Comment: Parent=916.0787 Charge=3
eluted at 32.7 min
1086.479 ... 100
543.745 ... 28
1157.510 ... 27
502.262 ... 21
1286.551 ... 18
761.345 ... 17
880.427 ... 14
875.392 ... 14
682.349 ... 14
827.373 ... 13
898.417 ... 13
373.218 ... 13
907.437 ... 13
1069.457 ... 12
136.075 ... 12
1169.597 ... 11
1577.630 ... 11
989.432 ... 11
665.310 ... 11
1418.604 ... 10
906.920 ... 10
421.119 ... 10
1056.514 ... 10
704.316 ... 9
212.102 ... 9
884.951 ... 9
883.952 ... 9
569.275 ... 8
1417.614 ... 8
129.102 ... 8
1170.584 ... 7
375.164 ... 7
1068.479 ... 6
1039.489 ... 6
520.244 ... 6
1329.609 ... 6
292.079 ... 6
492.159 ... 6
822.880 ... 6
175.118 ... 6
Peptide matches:
* LPNKNDPNYLC[Carbamidomethyl]MEAPNNGSDEPTR [high]
Precursor error: +0.7 ppm
Matched intensity: 78%
Observed mass: 2745.214 Da
Residues whose order the peaks leave open: L1-D6, P7-Y9, S19-D20, P22-T23
Peaks accounted for: 1086.479 is y10, 543.745 is y10²⁺, 1157.510 is y11, 502.262 is y4, 1286.551 is y12, 761.345 is y7, 875.392 is y8, 682.349 is b6, 373.218 is y3, 1069.457 is y10-NH3, 136.075 is imm. Y, 1169.597 is b10, 1577.630 is y14, 989.432 is y9, 665.310 is b11²⁺, 421.119 is C[Carbamidomethyl]ME internal, 1056.514 is b9, 704.316 is y6, 212.102 is PN internal, 1417.614 is y13, 375.164 is PNY internal, 1068.479 is y10-H2O, 1039.489 is b9-NH3, 520.244 is b9-NH3²⁺, 1329.609 is b11, 292.079 is C[Carbamidomethyl]M internal, 492.159 is C[Carbamidomethyl]MEA internal, 175.118 is y1

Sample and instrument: Experimental condition: run type: standard. Ion dissociation was performed by HCD. These are synthetic peptides, not a digest.